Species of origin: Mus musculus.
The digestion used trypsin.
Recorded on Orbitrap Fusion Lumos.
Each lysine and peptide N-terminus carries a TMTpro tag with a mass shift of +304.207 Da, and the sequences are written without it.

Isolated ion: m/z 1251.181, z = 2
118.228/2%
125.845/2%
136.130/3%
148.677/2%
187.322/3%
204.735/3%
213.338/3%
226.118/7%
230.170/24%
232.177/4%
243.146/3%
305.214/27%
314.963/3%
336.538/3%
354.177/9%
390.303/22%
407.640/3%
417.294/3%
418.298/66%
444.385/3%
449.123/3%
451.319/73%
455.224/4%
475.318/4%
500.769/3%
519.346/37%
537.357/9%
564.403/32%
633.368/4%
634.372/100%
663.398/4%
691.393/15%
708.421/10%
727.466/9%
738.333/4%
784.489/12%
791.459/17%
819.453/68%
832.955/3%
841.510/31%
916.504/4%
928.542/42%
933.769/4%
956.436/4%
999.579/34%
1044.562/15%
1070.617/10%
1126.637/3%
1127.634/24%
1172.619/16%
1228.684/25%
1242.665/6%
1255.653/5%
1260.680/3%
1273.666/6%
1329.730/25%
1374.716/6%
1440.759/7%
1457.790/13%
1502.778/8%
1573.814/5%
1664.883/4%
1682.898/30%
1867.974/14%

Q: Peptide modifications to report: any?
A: Yep: deamidation on N3.

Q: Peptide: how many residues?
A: Its length is 19 residues.

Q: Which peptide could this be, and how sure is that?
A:
- ITN[Deamidated]GQPQQTTGAASGGYIK: 99%

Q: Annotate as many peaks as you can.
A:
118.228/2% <?>
125.845/2% <?>
136.130/3% <?>
148.677/2% <?>
187.322/3% <?>
204.735/3% <?>
213.338/3% <?>
226.118/7% <int(QP)>
230.170/24% <?>
232.177/4% <?>
243.146/3% <?>
305.214/27% <cleaved tag>
314.963/3% <?>
336.538/3% <?>
354.177/9% <int(QPQ)>
390.303/22% <a1>
407.640/3% <?>
417.294/3% <?>
418.298/66% <b1>
444.385/3% <?>
449.123/3% <?>
451.319/73% <y1>
455.224/4% <int(PQQT)>
475.318/4% <?>
500.769/3% <?>
519.346/37% <b2>
537.357/9% <?>
564.403/32% <y2>
633.368/4% <?>
634.372/100% <b3>
663.398/4% <a4>
691.393/15% <b4>
708.421/10% <?>
727.466/9% <y3>
738.333/4% <?>
784.489/12% <y4>
791.459/17% <a5>
819.453/68% <b5>
832.955/3% <y14-H2O 2+>
841.510/31% <y5>
916.504/4% <b6>
928.542/42% <y6>
933.769/4% <?>
956.436/4% <?>
999.579/34% <y7>
1044.562/15% <b7>
1070.617/10% <y8>
1126.637/3% <?>
1127.634/24% <y9>
1172.619/16% <b8>
1228.684/25% <y10>
1242.665/6% <parent-NH3 2+>
1255.653/5% <b9-H2O>
1260.680/3% <?>
1273.666/6% <b9>
1329.730/25% <y11>
1374.716/6% <b10>
1440.759/7% <y12-NH3>
1457.790/13% <y12>
1502.778/8% <b12>
1573.814/5% <b13>
1664.883/4% <y14-H2O>
1682.898/30% <y14>
1867.974/14% <y16>

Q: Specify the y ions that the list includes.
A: y1, y2, y3, y4, y5, y6, y7, y8, y9, y10, y11, y12, y14 and y16.

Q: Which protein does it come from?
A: Synaptosomal-associated protein 23 (Snap23, O09044), residues 122 to 140.

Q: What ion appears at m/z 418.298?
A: That peak, m/z 418.298, is b1: the first residue (I), charge 1+.